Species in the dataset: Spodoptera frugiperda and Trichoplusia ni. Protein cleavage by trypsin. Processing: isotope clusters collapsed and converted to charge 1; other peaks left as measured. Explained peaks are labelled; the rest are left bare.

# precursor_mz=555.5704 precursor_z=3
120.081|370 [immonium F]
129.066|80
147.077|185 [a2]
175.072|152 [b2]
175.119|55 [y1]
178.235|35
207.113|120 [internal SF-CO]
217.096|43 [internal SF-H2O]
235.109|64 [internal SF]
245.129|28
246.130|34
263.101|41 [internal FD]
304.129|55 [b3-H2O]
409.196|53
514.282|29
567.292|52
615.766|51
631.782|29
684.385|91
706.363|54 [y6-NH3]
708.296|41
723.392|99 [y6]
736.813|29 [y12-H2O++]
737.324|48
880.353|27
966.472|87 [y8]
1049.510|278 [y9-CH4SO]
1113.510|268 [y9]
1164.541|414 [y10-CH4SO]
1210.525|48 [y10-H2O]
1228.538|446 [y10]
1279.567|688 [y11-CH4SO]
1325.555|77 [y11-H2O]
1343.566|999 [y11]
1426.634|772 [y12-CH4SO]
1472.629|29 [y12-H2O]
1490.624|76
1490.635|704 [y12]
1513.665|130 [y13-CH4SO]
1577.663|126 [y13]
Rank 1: SSFDDM[+15.9949]NEGTSFRR
Confidence in the match: near certain
Modified residues: oxidation on M6; Chemical formula: C67H101N21O27S; Share of listed intensity explained: 90%; Backbone bonds with an ion: 8 of 13; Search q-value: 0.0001; Source protein: 2-oxoglutarate dehydrogenase, mitochondrial (LOC113495459, A0A7E5VP95); Location: 880-893; Organism: Trichoplusia ni; Order taken from the database: N7-E8, G9-R13